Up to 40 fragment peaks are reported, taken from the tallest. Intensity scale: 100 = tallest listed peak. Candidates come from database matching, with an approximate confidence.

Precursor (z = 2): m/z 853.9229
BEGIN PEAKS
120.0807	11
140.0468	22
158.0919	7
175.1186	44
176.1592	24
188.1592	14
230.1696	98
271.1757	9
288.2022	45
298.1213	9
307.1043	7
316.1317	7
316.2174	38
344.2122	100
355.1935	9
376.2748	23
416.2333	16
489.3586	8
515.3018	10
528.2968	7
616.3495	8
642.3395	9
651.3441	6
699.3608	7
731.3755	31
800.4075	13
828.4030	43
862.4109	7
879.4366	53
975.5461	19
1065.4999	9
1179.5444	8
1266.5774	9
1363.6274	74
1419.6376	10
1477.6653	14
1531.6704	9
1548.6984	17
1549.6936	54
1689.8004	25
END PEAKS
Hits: {"[+229.1629]-NPSNGEPMSFELR": 0.99}
Chemical formula: C70[13C]4H116N19[15N]O24S
Calculated mass: 1705.8297 Da
Error: +0.9 ppm
Intensity explained: 67%
Cleavages seen: 9 of 12
Protein: Uncharacterized protein (NEMVEDRAFT_v1g246962, A7SRM2)
Protein positions: 189-201
Species: Nematostella vectensis
Neutral mass: 1705.831 Da
Order not fixed by the main ion series: P7-M8, S9-E11
Peak annotations:
BEGIN PEAKS
120.0807	11 <imm. F>
140.0468	22 <?>
158.0919	7 <y1-NH3>
175.1186	44 <y1>
176.1592	24 <?>
188.1592	14 <?>
230.1696	98 <intact tag>
271.1757	9 <y2-NH3>
288.2022	45 <y2>
298.1213	9 <int. PMS-H2O>
307.1043	7 <?>
316.1317	7 <int. PMS>
316.2174	38 <a1>
344.2122	100 <b1>
355.1935	9 <?>
376.2748	23 <?>
416.2333	16 <?>
489.3586	8 <?>
515.3018	10 <?>
528.2968	7 <b3>
616.3495	8 <?>
642.3395	9 <b4>
651.3441	6 <y5>
699.3608	7 <b5>
731.3755	31 <?>
800.4075	13 <a6>
828.4030	43 <b6>
862.4109	7 <y7-NH3>
879.4366	53 <y7>
975.5461	19 <?>
1065.4999	9 <y9>
1179.5444	8 <y10>
1266.5774	9 <y11>
1363.6274	74 <y12>
1419.6376	10 <b11>
1477.6653	14 <?>
1531.6704	9 <?>
1548.6984	17 <?>
1549.6936	54 <?>
1689.8004	25 <?>
END PEAKS

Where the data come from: Sample species: Nematostella vectensis. The sample: material: decellularized mesoglea (extracellular matrix). The protease used was trypsin. For these measurements the instrument was Q Exactive.